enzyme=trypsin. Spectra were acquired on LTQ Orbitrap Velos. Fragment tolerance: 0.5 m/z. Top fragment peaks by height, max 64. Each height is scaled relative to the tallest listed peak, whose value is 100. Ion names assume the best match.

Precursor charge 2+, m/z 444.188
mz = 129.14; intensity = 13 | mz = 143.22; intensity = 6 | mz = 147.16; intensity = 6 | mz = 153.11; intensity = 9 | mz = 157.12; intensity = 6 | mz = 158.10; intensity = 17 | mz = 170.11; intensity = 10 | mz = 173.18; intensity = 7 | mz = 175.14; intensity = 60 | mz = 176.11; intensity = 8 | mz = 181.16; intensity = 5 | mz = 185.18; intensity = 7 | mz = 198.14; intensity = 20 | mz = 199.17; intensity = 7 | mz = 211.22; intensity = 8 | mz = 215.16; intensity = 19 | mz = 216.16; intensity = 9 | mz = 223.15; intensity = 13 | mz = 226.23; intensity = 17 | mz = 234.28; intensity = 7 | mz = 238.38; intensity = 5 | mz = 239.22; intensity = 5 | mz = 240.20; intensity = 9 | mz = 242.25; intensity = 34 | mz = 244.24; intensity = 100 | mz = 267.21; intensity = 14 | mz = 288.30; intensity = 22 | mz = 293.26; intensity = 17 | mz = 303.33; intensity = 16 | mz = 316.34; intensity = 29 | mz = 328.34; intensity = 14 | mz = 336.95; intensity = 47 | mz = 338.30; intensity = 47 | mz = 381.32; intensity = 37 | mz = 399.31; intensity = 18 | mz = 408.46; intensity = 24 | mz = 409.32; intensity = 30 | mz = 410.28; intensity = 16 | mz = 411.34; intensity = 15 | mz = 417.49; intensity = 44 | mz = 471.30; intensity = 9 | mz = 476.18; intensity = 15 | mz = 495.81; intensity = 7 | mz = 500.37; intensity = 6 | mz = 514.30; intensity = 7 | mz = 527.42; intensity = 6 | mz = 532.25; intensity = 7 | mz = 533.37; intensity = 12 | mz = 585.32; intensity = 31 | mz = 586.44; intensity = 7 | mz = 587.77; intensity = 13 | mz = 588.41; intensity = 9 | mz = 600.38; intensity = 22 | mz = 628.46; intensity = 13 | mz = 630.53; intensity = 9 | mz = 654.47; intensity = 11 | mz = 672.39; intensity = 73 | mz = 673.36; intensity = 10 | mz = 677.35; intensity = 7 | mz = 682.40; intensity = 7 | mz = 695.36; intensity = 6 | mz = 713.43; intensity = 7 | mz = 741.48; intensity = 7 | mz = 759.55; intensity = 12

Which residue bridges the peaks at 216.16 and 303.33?
Measured gap 87.17 versus residue mass 87.03: a match to serine (S).

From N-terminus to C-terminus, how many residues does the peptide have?
Peptide length = 7 residues.

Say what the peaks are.
672.39 -> y(5), 175.14 -> y(1), 338.30 -> y(2), 336.95 -> y(5)^2, 585.32 -> y(4), 198.14 -> b(2)-H2O, 293.26 -> y(4)^2, 303.33 -> b(3), 759.55 -> y(6), 673.36 -> y(5) isotope, 216.16 -> b(2), 741.48 -> y(6)-H2O, 713.43 -> b(6), 532.25 -> b(5)-H2O, 586.44 -> y(4) isotope, 157.12 -> y(1)-H2O, 695.36 -> b(6)-H2O

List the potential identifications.
QSSC[Carbamidomethyl]SYR
Match confidence: firm
Runners-up: none found

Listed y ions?
y1, y2, y4, y5 and y6.

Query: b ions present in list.
b2, b3 and b6.

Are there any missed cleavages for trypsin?
Missed sites: 0.